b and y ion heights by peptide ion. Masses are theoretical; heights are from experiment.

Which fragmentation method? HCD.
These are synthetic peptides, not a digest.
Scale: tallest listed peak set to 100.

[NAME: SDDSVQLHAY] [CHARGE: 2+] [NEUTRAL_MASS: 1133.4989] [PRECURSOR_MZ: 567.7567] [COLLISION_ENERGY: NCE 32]
MZ abundance Ion
203.066 100 b2
390.177 88 y3
318.093 46 b3
932.447 46 y8
631.320 45 y5
730.388 35 y6
503.261 32 y4
817.420 32 y7
182.081 30 y1
405.125 22 b4
253.118 8 y2
1047.474 6 y9
316.164 3 y5++
477.220 3 b9++
504.194 3 b5
882.395 3 b8

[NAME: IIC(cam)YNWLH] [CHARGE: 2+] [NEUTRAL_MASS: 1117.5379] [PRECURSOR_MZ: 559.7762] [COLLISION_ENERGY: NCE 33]
MZ abundance Ion
892.377 100 y6
156.077 76 y1
732.346 33 y5
269.161 30 y2
227.175 28 b2
569.283 27 y4
455.240 25 y3
1005.461 18 y7
446.692 12 y6++
387.206 10 b3

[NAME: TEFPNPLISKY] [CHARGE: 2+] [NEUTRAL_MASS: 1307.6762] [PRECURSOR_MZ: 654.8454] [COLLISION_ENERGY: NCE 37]
MZ abundance Ion
231.098 100 b2
720.429 36 y6
397.208 19 y3
931.525 16 y8
310.176 11 y2
510.292 11 y4
1078.593 7 y9
182.081 5 y1
378.166 5 b3
834.472 5 y7
466.266 4 y8++
623.376 4 y5
360.718 3 y6++
539.800 2 y9++

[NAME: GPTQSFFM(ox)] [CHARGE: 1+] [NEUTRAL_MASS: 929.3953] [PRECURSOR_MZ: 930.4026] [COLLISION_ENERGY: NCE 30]
MZ abundance Ion
313.122 100 y2
384.188 42 b4
166.053 36 y1
256.129 24 b3
155.081 22 b2
471.220 18 b5
618.288 14 b6